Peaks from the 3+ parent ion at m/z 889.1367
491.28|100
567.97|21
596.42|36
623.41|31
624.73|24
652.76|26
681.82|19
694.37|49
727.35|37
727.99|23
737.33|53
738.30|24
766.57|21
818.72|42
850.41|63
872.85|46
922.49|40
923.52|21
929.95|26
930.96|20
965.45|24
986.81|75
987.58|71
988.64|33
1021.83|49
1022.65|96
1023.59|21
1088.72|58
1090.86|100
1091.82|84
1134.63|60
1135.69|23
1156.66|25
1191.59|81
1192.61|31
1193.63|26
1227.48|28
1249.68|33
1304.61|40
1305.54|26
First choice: VLAAMHAIDVLNILGFHLMDGSTAR, 0.99
Modified residues: none
Formula: C118H193N33O33S2
Calculated monoisotopic mass: 2664.3880 Da
Mass error: +0.1 ppm
Bond coverage: 12 of 24
Order not fixed by the main ion series: V1-L2, A3-M5, V10-N12, G15-H17, M19-D20, G21-R25
Marked peaks: 491.28 is y5 | 567.97 is b11^2 or y10^2 | 596.42 is y11^2 | 623.41 is b6 | 624.73 is b12^2 | 652.76 is y12^2 | 694.37 is b7 | 727.35 is y20^3 | 737.33 is y7 | 738.30 is y7+i | 766.57 is y14^2 or b15^2 | 818.72 is y23^3 | 850.41 is y8 | 872.85 is y16^2 | 922.49 is b9 | 923.52 is b9+i | 929.95 is y17^2 | 965.45 is b18^2 | 986.81 is y18^2 | 1090.86 is y20^2 | 1134.63 is b11 or y10 | 1191.59 is y11 | 1192.61 is y11+i | 1227.48 is y23^2 | 1304.61 is y12 | 1305.54 is y12+i

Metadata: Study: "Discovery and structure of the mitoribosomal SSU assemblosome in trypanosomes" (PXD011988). Organism: Trypanosoma brucei brucei TREU927. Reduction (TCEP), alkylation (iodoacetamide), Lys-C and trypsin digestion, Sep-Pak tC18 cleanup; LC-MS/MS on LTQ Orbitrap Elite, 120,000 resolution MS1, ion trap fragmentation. Sample conditions: strain: TREU927; material: affinity-purified mitoribosomal small subunit assembly intermediate. For digestion, trypsin was used. Analysis was carried out on LTQ Orbitrap Elite. MS2 resolution: low (0.5 m/z tolerance).